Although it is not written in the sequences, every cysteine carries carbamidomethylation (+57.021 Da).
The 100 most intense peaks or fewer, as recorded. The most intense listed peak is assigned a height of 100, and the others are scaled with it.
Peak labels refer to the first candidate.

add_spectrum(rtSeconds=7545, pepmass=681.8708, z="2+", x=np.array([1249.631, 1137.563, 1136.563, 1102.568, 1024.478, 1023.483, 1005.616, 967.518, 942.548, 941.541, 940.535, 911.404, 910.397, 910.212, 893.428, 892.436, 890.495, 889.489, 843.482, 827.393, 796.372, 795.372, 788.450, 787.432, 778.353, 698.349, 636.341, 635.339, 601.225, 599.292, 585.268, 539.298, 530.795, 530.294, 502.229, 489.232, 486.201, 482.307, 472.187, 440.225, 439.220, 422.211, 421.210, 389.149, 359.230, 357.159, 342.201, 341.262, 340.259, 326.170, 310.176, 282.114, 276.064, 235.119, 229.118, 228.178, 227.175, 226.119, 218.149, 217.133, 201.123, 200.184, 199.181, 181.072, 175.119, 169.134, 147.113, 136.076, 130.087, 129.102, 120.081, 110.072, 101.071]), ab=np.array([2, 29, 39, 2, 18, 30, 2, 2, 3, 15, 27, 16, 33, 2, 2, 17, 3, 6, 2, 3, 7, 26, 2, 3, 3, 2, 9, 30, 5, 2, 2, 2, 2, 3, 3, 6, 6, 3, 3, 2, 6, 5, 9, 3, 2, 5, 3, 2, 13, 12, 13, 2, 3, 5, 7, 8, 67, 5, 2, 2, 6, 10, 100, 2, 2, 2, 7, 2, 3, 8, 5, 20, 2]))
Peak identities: y1-H2O at 129.102 | y1-NH3 at 130.087 | imm(Y) at 136.076 | y1 at 147.113 | a2 at 199.181 | a2 M+1 at 200.184 | internal LD-CO at 201.123 | b2 at 227.175 | b2 M+1 at 228.178 | internal LD at 229.118 | internal DC at 276.064 | y2 at 310.176 | internal PVE at 326.170 | b3 at 340.259 | b3 M+1 at 341.262 | internal LLD at 342.201 | internal CPV at 357.159 | internal LDC at 389.149 | y3-H2O at 421.210 | y3-H2O M+1 at 422.211 | y3 at 439.220 | y3 M+1 at 440.225 | internal DCPV at 472.187 | internal LDCP at 486.201 | internal PVEY at 489.232 | internal LLDC at 502.229 | y5 at 635.339 | y5 M+1 at 636.341 | y6 at 795.372 | y6 M+1 at 796.372 | y7 at 910.397 | y7 M+1 at 911.404 | y8 at 1023.483 | y8 M+1 at 1024.478 | y9 at 1136.563 | y9 M+1 at 1137.563
Plausible peptides:
1. IILLDCPVEYK (prob. 99%)
Precursor mass error: +0.4 ppm
Intensity explained: 77%
Backbone bonds with an ion: 8 of 10

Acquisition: The proteins underwent trypsin digestion. The spectra were recorded on Q Exactive.